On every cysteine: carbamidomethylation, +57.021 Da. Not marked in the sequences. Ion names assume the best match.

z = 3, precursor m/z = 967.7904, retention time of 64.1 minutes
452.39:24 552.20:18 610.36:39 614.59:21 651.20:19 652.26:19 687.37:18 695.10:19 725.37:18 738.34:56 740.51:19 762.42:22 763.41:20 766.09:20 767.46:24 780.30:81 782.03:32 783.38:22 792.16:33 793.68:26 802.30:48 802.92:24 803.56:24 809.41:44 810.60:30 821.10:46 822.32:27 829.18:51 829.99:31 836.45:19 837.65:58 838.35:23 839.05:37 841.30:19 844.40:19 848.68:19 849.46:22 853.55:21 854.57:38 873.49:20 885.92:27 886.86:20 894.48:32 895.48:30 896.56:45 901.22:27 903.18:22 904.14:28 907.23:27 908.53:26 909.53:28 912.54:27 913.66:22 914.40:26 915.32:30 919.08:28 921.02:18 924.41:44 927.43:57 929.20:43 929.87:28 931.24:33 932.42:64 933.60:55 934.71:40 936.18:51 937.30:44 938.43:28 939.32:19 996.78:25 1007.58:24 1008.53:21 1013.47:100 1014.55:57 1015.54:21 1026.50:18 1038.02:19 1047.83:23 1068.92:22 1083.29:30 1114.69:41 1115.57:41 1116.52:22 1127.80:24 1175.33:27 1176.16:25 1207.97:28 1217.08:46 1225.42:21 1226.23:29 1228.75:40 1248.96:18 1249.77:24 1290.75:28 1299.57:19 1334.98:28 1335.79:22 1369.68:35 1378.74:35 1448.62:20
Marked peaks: y10 (1013.47), y10 iso1 (1014.55), y7 (738.34), b15^2 (802.30), y8 (809.41), y11 (1114.69), y6 (610.36), y14 (1369.68), b17^2 (894.48), b23^2 (1175.33), y4 (452.39), b16^2 (838.35), b20-H2O^2 (1038.02), b25^2 (1299.57), b8-NH3 (841.30)
Rank 1: QAIDSDNNQTGQM[+15.9949]LAALTGFAQGTFASK (90%)
Chemical formula: C122H193N35O45S
Intensity explained: 19%
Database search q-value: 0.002
Protein match: Electron transfer flavoprotein subunit beta (etfB, Q88F96)
Organism: Pseudomonas putida
Neutral mass: 2900.349 Da
Order taken from the database: Q1-L14, G19-F20, A26-K28

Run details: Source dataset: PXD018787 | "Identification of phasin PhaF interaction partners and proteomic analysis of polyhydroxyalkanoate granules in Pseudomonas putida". Sample source (organism): Pseudomonas putida KT2440. The sample: strain: KT2440; material: PHA granules; medium: M63 nitrogen-limited minimal medium with 15 mM sodium octanoate; time: 24 hours; extract: sucrose gradient granule isolation. Protein digestion was performed with trypsin. Which instrument and fragmentation? LTQ Orbitrap Velos and CID. Fragment masses are of low resolution, good to about 0.5 m/z.